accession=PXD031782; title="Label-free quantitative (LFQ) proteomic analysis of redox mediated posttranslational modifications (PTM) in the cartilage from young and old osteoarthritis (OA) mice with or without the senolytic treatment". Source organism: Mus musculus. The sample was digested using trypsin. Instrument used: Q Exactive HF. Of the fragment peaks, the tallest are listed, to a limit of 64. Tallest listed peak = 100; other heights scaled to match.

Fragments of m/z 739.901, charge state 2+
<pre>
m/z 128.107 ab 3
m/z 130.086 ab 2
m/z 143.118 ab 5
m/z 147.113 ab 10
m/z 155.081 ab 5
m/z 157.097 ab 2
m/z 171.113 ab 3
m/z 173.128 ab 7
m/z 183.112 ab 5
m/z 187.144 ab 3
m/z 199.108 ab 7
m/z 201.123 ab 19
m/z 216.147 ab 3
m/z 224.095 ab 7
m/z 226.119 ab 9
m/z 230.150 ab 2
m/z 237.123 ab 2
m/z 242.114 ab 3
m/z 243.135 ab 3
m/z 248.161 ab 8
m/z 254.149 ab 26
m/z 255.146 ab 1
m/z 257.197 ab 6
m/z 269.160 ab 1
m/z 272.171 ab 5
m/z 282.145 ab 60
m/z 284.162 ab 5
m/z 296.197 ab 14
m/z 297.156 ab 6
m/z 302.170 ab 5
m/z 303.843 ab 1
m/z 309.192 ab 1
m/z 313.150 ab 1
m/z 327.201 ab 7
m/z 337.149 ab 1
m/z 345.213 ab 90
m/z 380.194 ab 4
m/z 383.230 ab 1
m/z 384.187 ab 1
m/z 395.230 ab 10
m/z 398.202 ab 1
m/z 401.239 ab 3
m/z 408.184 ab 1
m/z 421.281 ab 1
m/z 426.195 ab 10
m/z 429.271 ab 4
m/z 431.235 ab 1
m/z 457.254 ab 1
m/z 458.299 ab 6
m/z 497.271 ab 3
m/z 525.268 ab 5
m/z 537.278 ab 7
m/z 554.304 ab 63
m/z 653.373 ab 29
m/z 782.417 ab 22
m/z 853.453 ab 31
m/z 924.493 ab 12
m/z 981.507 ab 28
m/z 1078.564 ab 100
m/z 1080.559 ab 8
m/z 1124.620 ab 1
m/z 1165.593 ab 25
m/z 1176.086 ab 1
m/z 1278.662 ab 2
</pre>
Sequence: VTISPGAAEVPGQPR [99%]
Molecular formula: C64H107N19O21
Explained intensity: 63%
Bonds covered: 11 of 14
Protein: Aggrecan core protein (Acan, Q61282)
Organism: Mus musculus
Fragment matches:
<pre>
m/z 128.107 ab 3 id n/a
m/z 130.086 ab 2 id n/a
m/z 143.118 ab 5 id n/a
m/z 147.113 ab 10 id n/a
m/z 155.081 ab 5 id internal-PG
m/z 157.097 ab 2 id n/a
m/z 171.113 ab 3 id n/a
m/z 173.128 ab 7 id a2
m/z 183.112 ab 5 id b2-H2O
m/z 187.144 ab 3 id n/a
m/z 199.108 ab 7 id n/a
m/z 201.123 ab 19 id b2
m/z 216.147 ab 3 id n/a
m/z 224.095 ab 7 id n/a
m/z 226.119 ab 9 id internal-QP
m/z 230.150 ab 2 id n/a
m/z 237.123 ab 2 id n/a
m/z 242.114 ab 3 id internal-SPG
m/z 243.135 ab 3 id n/a
m/z 248.161 ab 8 id n/a
m/z 254.149 ab 26 id internal-VPG
m/z 255.146 ab 1 id y2-NH3
m/z 257.197 ab 6 id n/a
m/z 269.160 ab 1 id n/a
m/z 272.171 ab 5 id y2
m/z 282.145 ab 60 id n/a
m/z 284.162 ab 5 id internal-TIS-H2O
m/z 296.197 ab 14 id b3-H2O
m/z 297.156 ab 6 id internal-PGAA
m/z 302.170 ab 5 id internal-TIS
m/z 303.843 ab 1 id n/a
m/z 309.192 ab 1 id n/a
m/z 313.150 ab 1 id internal-SPGA
m/z 327.201 ab 7 id n/a
m/z 337.149 ab 1 id n/a
m/z 345.213 ab 90 id n/a
m/z 380.194 ab 4 id internal-PGQP
m/z 383.230 ab 1 id b4-H2O
m/z 384.187 ab 1 id n/a
m/z 395.230 ab 10 id n/a
m/z 398.202 ab 1 id n/a
m/z 401.239 ab 3 id b4
m/z 408.184 ab 1 id n/a
m/z 421.281 ab 1 id n/a
m/z 426.195 ab 10 id internal-PGAAE
m/z 429.271 ab 4 id n/a
m/z 431.235 ab 1 id n/a
m/z 457.254 ab 1 id y4
m/z 458.299 ab 6 id n/a
m/z 497.271 ab 3 id n/a
m/z 525.268 ab 5 id internal-PGAAEV
m/z 537.278 ab 7 id y5-NH3
m/z 554.304 ab 63 id y5
m/z 653.373 ab 29 id y6
m/z 782.417 ab 22 id y7
m/z 853.453 ab 31 id y8
m/z 924.493 ab 12 id y9
m/z 981.507 ab 28 id y10
m/z 1078.564 ab 100 id y11
m/z 1080.559 ab 8 id n/a
m/z 1124.620 ab 1 id n/a
m/z 1165.593 ab 25 id y12
m/z 1176.086 ab 1 id n/a
m/z 1278.662 ab 2 id n/a
</pre>